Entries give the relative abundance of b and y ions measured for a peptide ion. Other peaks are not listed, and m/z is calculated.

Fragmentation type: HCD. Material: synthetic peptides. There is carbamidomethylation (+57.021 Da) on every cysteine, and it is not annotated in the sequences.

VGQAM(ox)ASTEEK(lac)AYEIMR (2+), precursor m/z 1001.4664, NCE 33
[157.097]=0.06(b2+) [175.119]=0.34(y1+) [285.156]=0.28(b3+)
[306.159]=0.13(y2+) [356.193]=0.14(b4+) [419.243]=0.21(y3+)
[503.228]=0.07(b5+) [548.286]=0.19(y4+) [711.349]=0.29(y5+)
[782.387]=0.35(y6+) [914.411]=0.04(b16++) [982.503]=0.29(y7+)
[1111.545]=0.33(y8+) [1240.588]=0.36(y9+) [1341.635]=0.60(y10+)
[1428.667]=1.00(y11+) [1499.705]=0.76(y12+) [1646.740]=0.10(y13+)
[1717.777]=0.06(y14+)

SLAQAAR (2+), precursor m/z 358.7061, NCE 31
[175.119]=0.22(y1+) [201.123]=0.33(b2+) [223.130]=0.01(y4++)
[246.156]=0.04(y2+) [258.648]=0.03(y5++) [272.160]=0.05(b3+)
[315.190]=0.02(y6++) [317.193]=0.19(y3+) [400.219]=0.01(b4+)
[445.252]=0.26(y4+) [516.289]=1.00(y5+) [542.293]=0.01(b6+)
[629.373]=0.01(y6+)

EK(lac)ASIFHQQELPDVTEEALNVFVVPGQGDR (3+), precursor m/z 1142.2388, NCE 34
[175.119]=0.32(y1+) [330.166]=0.08(b2+) [629.300]=0.40(y6+)
[728.369]=0.16(y7+) [827.437]=0.12(y8+) [974.505]=0.36(y9+)
[1013.505]=0.05(b8+) [1142.576]=1.00(y21++) [1187.617]=0.16(y11+)
[1226.106]=0.06(b21++) [1270.606]=0.10(b10+) [1300.701]=0.05(y12+)
[1383.690]=0.20(b11+)

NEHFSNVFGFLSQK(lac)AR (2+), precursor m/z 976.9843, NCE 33
[175.119]=0.25(y1+) [244.093]=0.05(b2+) [246.156]=0.04(y2+)
[381.152]=0.71(b3+) [446.272]=0.08(y3+) [528.220]=0.18(b4+)
[615.252]=0.06(b5+) [661.363]=0.21(y5+) [729.295]=0.13(b6+)
[774.447]=0.17(y6+) [828.363]=0.12(b7+) [855.442]=0.08(y14++)
[921.515]=0.10(y7+) [975.432]=0.06(b8+) [978.537]=0.56(y8+)
[1125.605]=0.99(y9+) [1224.674]=0.28(y10+) [1338.716]=0.34(y11+)
[1425.749]=1.00(y12+) [1572.817]=0.61(y13+)

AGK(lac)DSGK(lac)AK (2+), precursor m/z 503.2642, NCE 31
[129.066]=0.17(b2+) [147.113]=0.18(y1+) [218.150]=0.16(y2+)
[266.124]=0.01(b5++) [329.182]=0.41(b3+) [394.693]=0.01(b7++)
[418.266]=0.04(y3+) [439.235]=0.32(y7++) [444.209]=0.09(b4+)
[467.746]=0.21(y8++) [475.287]=0.15(y4+) [531.241]=0.06(b5+)
[562.320]=0.39(y5+) [588.262]=0.02(b6+) [677.346]=1.00(y6+)
[788.378]=0.03(b7+) [877.463]=0.13(y7+) [934.484]=0.09(y8+)

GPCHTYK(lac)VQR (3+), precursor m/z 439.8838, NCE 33
[155.081]=0.21(b2+) [175.119]=0.96(y1+) [303.178]=0.49(y2+)
[402.246]=1.00(y3+) [502.270]=0.16(y7++) [602.362]=0.98(y4+)
[765.425]=0.32(y5+) [866.473]=0.45(y6+)

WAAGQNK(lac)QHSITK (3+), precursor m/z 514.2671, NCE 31
[147.113]=1.00(y1+) [248.160]=0.67(y2+) [258.124]=0.31(b2+)
[329.161]=0.26(b3+) [361.245]=0.14(y3+) [448.277]=0.14(y4+)
[457.259]=0.08(y7++) [547.262]=0.10(b9++) [585.336]=0.32(y5+)
[606.820]=0.37(y10++) [628.284]=0.12(b6+) [642.339]=0.61(y11++)
[647.320]=0.15(b11++) [677.857]=0.75(y12++) [713.394]=0.21(y6+)
[828.400]=0.03(b7+) [913.510]=0.09(y7+) [1027.553]=0.12(y8+)
[1212.633]=0.03(y10+)

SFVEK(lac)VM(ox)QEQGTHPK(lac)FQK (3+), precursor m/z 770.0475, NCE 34
[147.113]=0.31(y1+) [235.108]=1.00(b2+) [275.171]=0.09(y2+)
[334.176]=0.21(b3+) [422.240]=0.21(y3+) [463.219]=0.07(b4+)
[719.409]=0.75(y5+) [773.870]=0.20(y12++) [823.404]=0.16(y13++)
[856.468]=0.10(y6+) [923.462]=0.10(y14++) [1014.537]=0.29(y8+)
[1399.696]=0.10(y11+) [1546.732]=0.11(y12+)

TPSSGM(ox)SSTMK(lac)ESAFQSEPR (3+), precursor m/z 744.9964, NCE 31
[175.119]=0.61(y1+) [199.108]=0.06(b2+) [272.172]=1.00(y2+)
[373.172]=0.07(b4+) [382.190]=0.11(y6++) [401.214]=0.16(y3+)
[488.246]=0.35(y4+) [577.229]=0.04(b6+) [592.252]=0.08(b11++)
[616.305]=0.49(y5+) [664.261]=0.16(b7+) [700.289]=0.37(b13++)
[751.293]=0.04(b8+) [763.373]=0.66(y6+) [834.410]=0.34(y7+)
[852.340]=0.16(b9+) [921.442]=0.67(y8+) [983.381]=0.18(b10+)
[1050.485]=0.33(y9+) [1250.601]=0.04(y10+) [1312.540]=0.05(b12+)

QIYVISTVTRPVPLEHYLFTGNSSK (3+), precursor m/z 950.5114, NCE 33
[147.113]=0.43(y1+) [234.145]=0.11(y2+) [242.150]=0.67(b2+)
[405.213]=0.46(b3+) [492.241]=0.26(y5+) [504.282]=0.13(b4+)
[577.285]=0.23(y10++) [593.289]=0.28(y6+) [740.357]=0.50(y7+)
[853.441]=0.36(y8+) [973.510]=0.18(y17++) [1016.505]=0.43(y9+)
[1023.044]=0.13(y18++) [1073.568]=0.37(y19++) [1117.084]=0.87(y20++)
[1153.564]=0.24(y10+) [1173.626]=0.91(y21++) [1223.160]=0.48(y22++)
[1304.692]=1.00(y23++) [1492.743]=0.15(y13+)